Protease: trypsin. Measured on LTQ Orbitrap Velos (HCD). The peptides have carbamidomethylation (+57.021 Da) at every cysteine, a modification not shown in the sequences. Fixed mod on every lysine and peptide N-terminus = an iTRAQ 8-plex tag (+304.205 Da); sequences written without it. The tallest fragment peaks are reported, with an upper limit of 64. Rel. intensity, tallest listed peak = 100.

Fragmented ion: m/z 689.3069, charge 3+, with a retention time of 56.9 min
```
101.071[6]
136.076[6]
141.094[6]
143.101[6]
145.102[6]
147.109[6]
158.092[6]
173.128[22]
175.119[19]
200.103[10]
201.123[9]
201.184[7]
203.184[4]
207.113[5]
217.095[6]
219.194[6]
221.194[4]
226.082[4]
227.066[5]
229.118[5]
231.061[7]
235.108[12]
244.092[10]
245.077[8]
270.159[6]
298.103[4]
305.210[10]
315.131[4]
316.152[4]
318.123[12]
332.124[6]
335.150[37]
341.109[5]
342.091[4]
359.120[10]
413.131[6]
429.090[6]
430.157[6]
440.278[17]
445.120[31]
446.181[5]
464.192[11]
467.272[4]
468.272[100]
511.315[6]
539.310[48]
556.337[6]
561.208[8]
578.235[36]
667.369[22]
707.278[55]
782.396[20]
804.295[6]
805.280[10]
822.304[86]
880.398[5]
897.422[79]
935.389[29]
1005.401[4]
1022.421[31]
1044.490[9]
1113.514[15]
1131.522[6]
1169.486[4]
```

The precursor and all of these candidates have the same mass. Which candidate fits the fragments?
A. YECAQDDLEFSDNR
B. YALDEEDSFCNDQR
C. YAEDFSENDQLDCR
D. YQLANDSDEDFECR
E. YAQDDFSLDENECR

It is E, YAQDDFSLDENECR.

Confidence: near certain
Matched peaks: 468.272 is b_1, 822.304 is y_6, 897.422 is b_5, 707.278 is y_5, 539.310 is b_2, 335.150 is y_2, 578.235 is y_4, 1022.421 is y_8, 935.389 is y_7, 667.369 is b_3, 173.128 is int SL-CO, 782.396 is b_4, 175.119 is y_1, 440.278 is a_1, 1113.514 is b_7-H2O, 235.108 is int FS, 318.123 is y_2-NH3, 464.192 is y_3, 200.103 is int AQ, 305.210 is cleaved tag, 359.120 is int QDD, 805.280 is y_6-NH3, 244.092 is int QD, 1044.490 is b_6, 201.123 is int SL, 561.208 is y_4-NH3, 245.077 is int DE, 231.061 is int DD, 430.157 is int AQDD, 101.071 is imm. Q, 1131.522 is b_7, 158.092 is y_1-NH3, 511.315 is a_2, 217.095 is int FS-H2O, 136.076 is imm. Y, 804.295 is y_6-H2O, 229.118 is int LD, 880.398 is b_5-NH3, 446.181 is y_3-H2O, 227.066 is int DE-H2O, 207.113 is int FS-CO, 315.131 is int AQD, 1005.401 is y_8-NH3, 1169.486 is y_9, 316.152 is int SLD